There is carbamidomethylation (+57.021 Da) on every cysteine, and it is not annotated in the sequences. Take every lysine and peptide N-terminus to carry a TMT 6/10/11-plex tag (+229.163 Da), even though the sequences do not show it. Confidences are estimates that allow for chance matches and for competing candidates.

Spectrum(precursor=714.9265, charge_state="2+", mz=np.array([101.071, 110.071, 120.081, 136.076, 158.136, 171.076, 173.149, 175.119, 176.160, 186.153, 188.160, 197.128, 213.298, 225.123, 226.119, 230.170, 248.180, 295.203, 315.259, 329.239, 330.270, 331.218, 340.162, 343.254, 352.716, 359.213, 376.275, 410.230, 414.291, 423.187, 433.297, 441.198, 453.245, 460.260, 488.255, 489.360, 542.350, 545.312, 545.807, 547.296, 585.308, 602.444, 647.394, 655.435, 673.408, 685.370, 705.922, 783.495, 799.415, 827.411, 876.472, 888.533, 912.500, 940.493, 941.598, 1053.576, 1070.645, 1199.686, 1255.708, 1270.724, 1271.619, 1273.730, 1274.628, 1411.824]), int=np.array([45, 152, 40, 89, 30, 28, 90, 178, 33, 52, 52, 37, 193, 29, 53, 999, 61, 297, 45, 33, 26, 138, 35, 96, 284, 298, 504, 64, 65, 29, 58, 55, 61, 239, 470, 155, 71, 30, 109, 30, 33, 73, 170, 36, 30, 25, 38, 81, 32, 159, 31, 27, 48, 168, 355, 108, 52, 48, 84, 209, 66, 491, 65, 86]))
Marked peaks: 101.071: imm(Q) | 230.170: intact tag | 331.218: a1 | 340.162: internal PQN | 359.213: b1 | 376.275: y1 | 453.245: internal PQNL | 460.260: a2 | 488.255: b2 | 489.360: y2 | 585.308: b3 | 602.444: y3 | 705.922: precursor-H2O++ | 799.415: a5 | 827.411: b5 | 912.500: a6 | 940.493: b6 | 941.598: y6 | 1053.576: b7 | 1070.645: y7
Peptide call: EEPQNLIK, 0.99
Modified residues: only the fixed ones
Molecular formula: C58[13C]8H111N13[15N]2O19
Theoretical neutral mass: 1427.8390 Da
Error: -0.4 ppm
Bond coverage: 6 of 7
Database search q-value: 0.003
Protein's organism: Homo sapiens
Neutral mass: 1427.838 Da
Order not shown by the fragments: Q4-N5

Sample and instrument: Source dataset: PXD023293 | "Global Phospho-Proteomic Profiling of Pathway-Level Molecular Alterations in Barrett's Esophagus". The material is from Homo sapiens. Recorded for this sample: material: esophageal biopsy; multiplexed: Barrett's esophagus, paired adjacent normal and non-Barrett's control biopsies. Protein digestion was performed with trypsin. Instrument for these spectra: Q Exactive HF-X. Charge deconvolution was applied to those fragments whose charge was readable.